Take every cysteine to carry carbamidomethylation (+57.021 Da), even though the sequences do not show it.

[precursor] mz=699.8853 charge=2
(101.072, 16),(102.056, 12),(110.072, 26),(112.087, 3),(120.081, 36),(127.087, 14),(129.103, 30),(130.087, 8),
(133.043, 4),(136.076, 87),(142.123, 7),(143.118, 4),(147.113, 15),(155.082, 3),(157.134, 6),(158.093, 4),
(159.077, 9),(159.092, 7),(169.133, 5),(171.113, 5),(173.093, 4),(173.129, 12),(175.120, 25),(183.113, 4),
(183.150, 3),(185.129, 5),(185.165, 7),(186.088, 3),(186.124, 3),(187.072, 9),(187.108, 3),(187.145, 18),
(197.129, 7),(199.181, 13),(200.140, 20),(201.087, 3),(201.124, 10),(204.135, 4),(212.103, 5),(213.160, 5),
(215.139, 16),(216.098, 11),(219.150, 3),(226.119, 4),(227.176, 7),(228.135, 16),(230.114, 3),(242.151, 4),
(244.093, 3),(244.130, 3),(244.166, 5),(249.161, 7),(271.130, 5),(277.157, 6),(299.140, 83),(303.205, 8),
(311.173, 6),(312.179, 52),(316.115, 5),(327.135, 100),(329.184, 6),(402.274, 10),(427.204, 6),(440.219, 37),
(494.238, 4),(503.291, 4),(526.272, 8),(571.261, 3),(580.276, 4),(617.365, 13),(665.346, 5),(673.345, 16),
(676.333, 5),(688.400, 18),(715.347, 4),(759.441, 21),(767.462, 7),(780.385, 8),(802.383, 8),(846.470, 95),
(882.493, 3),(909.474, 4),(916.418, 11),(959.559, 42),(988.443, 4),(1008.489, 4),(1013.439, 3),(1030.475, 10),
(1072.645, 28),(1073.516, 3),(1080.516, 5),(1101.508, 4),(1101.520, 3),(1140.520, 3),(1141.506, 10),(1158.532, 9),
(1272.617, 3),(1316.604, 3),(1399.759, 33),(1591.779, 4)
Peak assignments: y1 +K 147.113, y3 +GV 303.205, y4 +V 402.274, y6 +SQ 617.365, y7 +A 688.400, y8 +A 759.441, y9 +S 846.470, y10 +I 959.559, y11 +L 1072.645, b2 +YY 327.135, b3 +L 440.219, y1-H2O 129.103, y1-NH3 130.087, a2 299.140, internal-SA 159.077, internal-IS-CO 173.129, internal-IS-H2O 183.113, internal-LI-CO 199.181, internal-QV-CO 200.140, internal-IS 201.124, internal-SAA-H2O 212.103, internal-SQ 216.098, internal-LI 227.176, internal-QV 228.135, internal-SAA 230.114, internal-YL-CO 249.161, internal-YL 277.157, immonium Q 101.072, immonium Y 136.076
Potential peptides:
#1 YYLISAASQVGVK - very strong, 98%
Modifications: none
Precursor error: +0.4 ppm
Neutral mass: 1397.756 Da
Residues the ladder does not order: S8-Q9, G11-V12

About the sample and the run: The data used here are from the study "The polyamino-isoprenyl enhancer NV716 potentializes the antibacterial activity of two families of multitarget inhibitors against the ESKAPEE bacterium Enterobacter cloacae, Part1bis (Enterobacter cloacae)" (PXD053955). Source species: Enterobacter cloacae. Conditions of this sample: strain: ATCC 23355; material: cell lysate; extract: streptavidin enrichment of click-labelled proteins. The protease used was trypsin. Measured on Q Exactive Plus. Fragment peaks have been charge-reduced to 1+ wherever their charge could be determined.